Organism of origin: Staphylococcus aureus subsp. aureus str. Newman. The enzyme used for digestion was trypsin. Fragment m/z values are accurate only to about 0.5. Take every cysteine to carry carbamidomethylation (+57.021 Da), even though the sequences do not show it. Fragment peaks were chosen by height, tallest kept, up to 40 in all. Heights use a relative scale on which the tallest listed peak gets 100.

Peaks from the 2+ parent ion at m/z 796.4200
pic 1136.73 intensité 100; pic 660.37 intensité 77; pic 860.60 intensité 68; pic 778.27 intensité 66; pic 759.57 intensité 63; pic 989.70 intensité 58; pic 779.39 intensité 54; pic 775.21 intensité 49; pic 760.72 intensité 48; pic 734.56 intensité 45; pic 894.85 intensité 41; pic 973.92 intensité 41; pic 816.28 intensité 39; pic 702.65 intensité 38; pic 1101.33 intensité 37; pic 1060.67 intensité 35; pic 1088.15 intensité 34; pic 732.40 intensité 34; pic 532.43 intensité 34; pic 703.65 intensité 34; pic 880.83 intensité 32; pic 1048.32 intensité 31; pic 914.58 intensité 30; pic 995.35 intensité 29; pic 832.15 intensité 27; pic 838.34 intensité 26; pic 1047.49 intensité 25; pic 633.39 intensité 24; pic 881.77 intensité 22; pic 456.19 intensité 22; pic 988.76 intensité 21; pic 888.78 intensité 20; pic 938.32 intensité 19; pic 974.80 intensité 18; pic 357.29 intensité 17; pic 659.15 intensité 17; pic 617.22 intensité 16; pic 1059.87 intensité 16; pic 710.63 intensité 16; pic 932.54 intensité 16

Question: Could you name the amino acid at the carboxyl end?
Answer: Lysine, written K.

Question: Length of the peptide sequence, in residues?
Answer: 15 residues long.

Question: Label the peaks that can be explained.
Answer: y5 (532.43), y6 +Q (660.37), y8 +SI (860.60), y9 +E (989.70), y10 +F (1136.73), b4 (357.29), b7 +VFE (732.40), b9 +SI (932.54), b10 +Q (1060.67), b9-H2O (914.58)

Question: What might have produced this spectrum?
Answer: AVDAVFESIQNSLAK (near certain, 99%)

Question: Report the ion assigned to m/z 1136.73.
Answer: Ion: y10. m/z: 1136.73. Corresponds to the last 10 residues (FESIQNSLAK), charge 1+.

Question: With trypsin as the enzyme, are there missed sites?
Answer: No.